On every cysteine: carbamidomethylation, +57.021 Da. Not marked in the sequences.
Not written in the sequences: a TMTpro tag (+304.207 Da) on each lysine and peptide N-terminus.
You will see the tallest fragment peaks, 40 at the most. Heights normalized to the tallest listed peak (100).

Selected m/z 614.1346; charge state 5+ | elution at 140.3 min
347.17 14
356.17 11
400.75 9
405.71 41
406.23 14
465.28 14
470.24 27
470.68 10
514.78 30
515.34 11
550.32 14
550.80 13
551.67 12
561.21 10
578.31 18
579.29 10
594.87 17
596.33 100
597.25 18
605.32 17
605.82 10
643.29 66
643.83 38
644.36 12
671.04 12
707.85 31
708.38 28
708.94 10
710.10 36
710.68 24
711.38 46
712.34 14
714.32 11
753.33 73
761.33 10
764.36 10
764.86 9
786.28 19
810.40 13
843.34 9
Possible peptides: {"AYTAVEGDEVSLLEGEAVEVIHK": "99%"}
Calculated monoisotopic mass: 3065.6418 Da; Error: -1.7 ppm; Intensity explained: 32%; Bonds covered: 6 of 22; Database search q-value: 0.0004; Residues whose order the peaks leave open: A1-A4, G7-L12, G15-K23
What each peak is: 643.29: y9^2+; 707.85: y10^2+; 710.10: y17^3+; 711.38: b4; 712.34: b4 13C; 753.33: y18^3+; 764.36: y11^2+; 810.40: b5

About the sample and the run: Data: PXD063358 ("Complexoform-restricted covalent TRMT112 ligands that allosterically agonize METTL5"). Sample source (organism): Homo sapiens. Sample details: strain: Ramos; material: cells; extract: streptavidin enrichment of probe-labelled proteins (protein-directed ABPP); method: TMT multiplex, MS3, Orbitrap; multiplexed conditions: DMSO or competitors FWG-1A, FWG-1B, FWG-2A, FWG-2B (50 µM, 3 h) followed by alkyne probes FWG-3A, FWG-3B, FWG-4A, FWG-4B (10 µM, 1 h); fraction: 05. The digesting enzyme was trypsin. MS2 fragmentation method: CID. Fragment tolerance: 0.5 m/z.